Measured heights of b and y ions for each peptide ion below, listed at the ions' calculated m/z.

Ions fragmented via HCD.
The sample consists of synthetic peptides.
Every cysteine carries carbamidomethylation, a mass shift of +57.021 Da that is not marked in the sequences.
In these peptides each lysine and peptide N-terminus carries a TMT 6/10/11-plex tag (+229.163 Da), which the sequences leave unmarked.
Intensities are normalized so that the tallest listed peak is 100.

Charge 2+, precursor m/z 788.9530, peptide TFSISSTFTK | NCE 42
331.218	86 (b1)
376.276	75 (y1)
477.323	47 (y2)
478.286	53 (b2)
565.318	100 (b3)
624.392	26 (y3)
678.402	22 (b4)
725.440	11 (y4)
765.434	25 (b5)
812.472	15 (y5)
852.466	16 (b6)
899.504	21 (y6)
953.514	8 (b7)
1099.620	8 (y8)
1100.583	6 (b8)

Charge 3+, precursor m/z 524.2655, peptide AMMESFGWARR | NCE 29
175.119	30 (y1)
201.632	2 (y3²⁺)
294.672	7 (y4²⁺)
301.207	4 (b1)
323.183	12 (y5²⁺)
396.717	10 (y6²⁺)
402.257	5 (y3)
432.248	13 (b2)
440.233	100 (y7²⁺)
563.288	20 (b3)
570.274	3 (y9²⁺)
635.795	6 (y10²⁺)
645.358	9 (y5)
692.331	48 (b4)
698.839	47 (b10²⁺)
779.363	23 (b5)
983.453	8 (b7)

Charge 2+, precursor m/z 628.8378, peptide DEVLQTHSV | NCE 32
205.118	8 (y2)
342.177	54 (y3)
345.197	10 (b1)
443.225	19 (y4)
474.240	15 (b2)
526.782	72 (b7²⁺)
570.298	100 (b8²⁺)
571.283	6 (y5)
573.308	39 (b3)
684.367	3 (y6)
686.392	40 (b4)
814.451	52 (b5)
915.498	61 (b6)
1052.557	1 (b7)

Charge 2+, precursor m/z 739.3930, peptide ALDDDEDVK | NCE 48
301.207	100 (b1)
376.276	58 (y1)
414.291	24 (b2)
475.344	60 (y2)
529.318	41 (b3)
590.371	9 (y3)
644.345	31 (b4)
719.414	9 (y4)
759.372	34 (b5)
834.441	6 (y5)
888.415	8 (b6)
949.468	3 (y6)
1003.442	31 (b7)

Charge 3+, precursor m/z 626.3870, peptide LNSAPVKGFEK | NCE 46
343.254	63 (b1)
376.276	66 (y1)
457.297	73 (b2)
505.318	35 (y2)
533.837	13 (y5²⁺)
544.329	100 (b3)
583.371	2 (y6²⁺)
584.876	8 (b7²⁺)
613.387	3 (b8²⁺)
615.366	96 (b4)
631.897	31 (y7²⁺)
652.387	21 (y3)
667.416	6 (y8²⁺)
709.408	83 (y4)
710.932	3 (y9²⁺)
712.419	15 (b5)
767.953	8 (y10²⁺)
811.488	20 (b6)
1066.666	10 (y5)
1165.734	3 (y6)
1262.787	15 (y7)

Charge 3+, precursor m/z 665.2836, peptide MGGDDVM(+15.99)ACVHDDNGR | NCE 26
175.119	6 (y1)
232.140	5 (y2)
346.183	38 (y3)
357.152	53 (y6²⁺)
361.211	5 (b1)
406.686	17 (y7²⁺)
461.210	20 (y4)
486.701	25 (y8²⁺)
522.220	32 (y9²⁺)
576.237	50 (y5)
590.281	15 (b4)
595.737	32 (y10²⁺)
645.272	30 (y11²⁺)
702.785	11 (y12²⁺)
705.307	82 (b5)
709.807	21 (b11²⁺)
713.296	100 (y6)
767.320	21 (b12²⁺)
804.376	75 (b6)
812.365	34 (y7)
817.320	4 (y15²⁺)
824.834	41 (b13²⁺)
881.855	4 (b14²⁺)
910.366	4 (b15²⁺)
951.411	18 (b7)
972.395	33 (y8)
1022.448	18 (b8)
1043.432	34 (y9)
1182.479	9 (b9)
1281.547	14 (b10)

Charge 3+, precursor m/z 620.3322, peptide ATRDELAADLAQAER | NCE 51
175.119	100 (y1)
279.682	10 (b3²⁺)
301.207	57 (b1)
304.162	9 (y2)
337.195	33 (b4²⁺)
375.199	11 (y3)
401.716	27 (b5²⁺)
402.255	13 (b2)
458.258	8 (b6²⁺)
493.777	14 (b7²⁺)
503.257	6 (y4)
529.296	9 (b8²⁺)
558.356	3 (b3)
574.294	15 (y5)
586.809	68 (b9²⁺)
643.351	4 (b10²⁺)
673.383	3 (b4)
678.870	1 (b11²⁺)
687.378	24 (y6)
802.405	7 (y7)
873.442	5 (y8)
915.510	1 (b6)
944.480	6 (y9)
986.547	1 (b7)
1057.564	2 (y10)
1172.611	6 (b9)

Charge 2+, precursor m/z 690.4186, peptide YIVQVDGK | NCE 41
376.276	11 (y1)
393.234	100 (b1)
433.297	76 (y2)
506.318	63 (b2)
548.324	21 (y3)
605.386	34 (b3)
647.393	16 (y4)
733.445	27 (b4)
775.451	13 (y5)
832.513	4 (b5)
874.520	15 (y6)
947.540	9 (b6)
987.604	5 (y7)

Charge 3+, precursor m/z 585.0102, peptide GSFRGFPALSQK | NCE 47
287.192	19 (b1)
339.200	29 (b4²⁺)
367.711	13 (b5²⁺)
374.224	48 (b2)
376.276	100 (y1)
441.245	11 (b6²⁺)
489.772	17 (b7²⁺)
504.334	36 (y2)
521.292	33 (b3)
525.290	20 (b8²⁺)
581.832	7 (b9²⁺)
591.366	80 (y3)
625.348	6 (b10²⁺)
677.393	7 (b4)
689.377	19 (b11²⁺)
690.404	6 (y10²⁺)
704.450	30 (y4)
734.415	5 (b5)
775.488	17 (y5)
872.540	21 (y6)
978.536	7 (b7)
1049.573	7 (b8)

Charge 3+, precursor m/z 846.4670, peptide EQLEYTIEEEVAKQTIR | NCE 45
175.119	50 (y1)
288.203	10 (y2)
359.213	72 (b1)
389.251	8 (y3)
487.271	95 (b2)
517.309	8 (y4)
522.840	3 (y7²⁺)
587.361	5 (y8²⁺)
600.355	51 (b3)
651.883	1 (y9²⁺)
729.398	100 (b4)
874.567	5 (y5)
892.461	29 (b5)
945.604	9 (y6)
993.509	21 (b6)
1106.593	5 (b7)
1173.715	6 (y8)
1235.636	4 (b8)
1302.758	4 (y9)
1364.678	2 (b9)
1431.800	6 (y10)
1544.885	2 (y11)
1645.932	2 (y12)

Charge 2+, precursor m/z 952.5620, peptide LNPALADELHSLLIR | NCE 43
175.119	52 (y1)
288.203	10 (y2)
343.254	100 (b1)
401.287	10 (y3)
457.297	86 (b2)
514.371	9 (y4)
554.350	14 (b3)
601.403	13 (y5)
625.387	35 (b4)
652.364	12 (b10²⁺)
695.880	8 (b11²⁺)
738.462	27 (y6)
809.508	9 (b6)
851.546	17 (y7)
924.535	26 (b7)
980.589	51 (y8)
1053.578	26 (b8)
1095.616	11 (y9)
1166.653	35 (y10)
1279.737	7 (y11)
1350.774	5 (y12)
1447.827	25 (y13)
1561.870	10 (y14)

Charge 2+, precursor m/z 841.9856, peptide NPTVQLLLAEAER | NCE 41
175.119	70 (y1)
304.162	7 (y2)
344.213	100 (b1)
375.199	37 (y3)
441.266	11 (b2)
504.241	3 (y4)
542.314	25 (b3)
575.278	13 (y5)
641.382	25 (b4)
688.362	17 (y6)
769.441	44 (b5)
801.446	15 (y7)
882.525	26 (b6)
914.531	15 (y8)
995.609	14 (b7)
1042.589	16 (y9)
1141.658	9 (y10)
1242.705	6 (y11)
1339.758	35 (y12)

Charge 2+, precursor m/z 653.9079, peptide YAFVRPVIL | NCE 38
132.102	4 (y1)
245.186	33 (y2)
344.254	1 (y3)
393.234	54 (b1)
433.758	98 (b5²⁺)
441.307	19 (y4)
464.271	46 (b2)
482.284	8 (b6²⁺)
531.819	42 (b7²⁺)
588.361	39 (b8²⁺)
611.339	100 (b3)
696.477	11 (y6)
710.407	42 (b4)
843.545	20 (y7)
866.509	6 (b5)
914.582	50 (y8)
1062.630	1 (b7)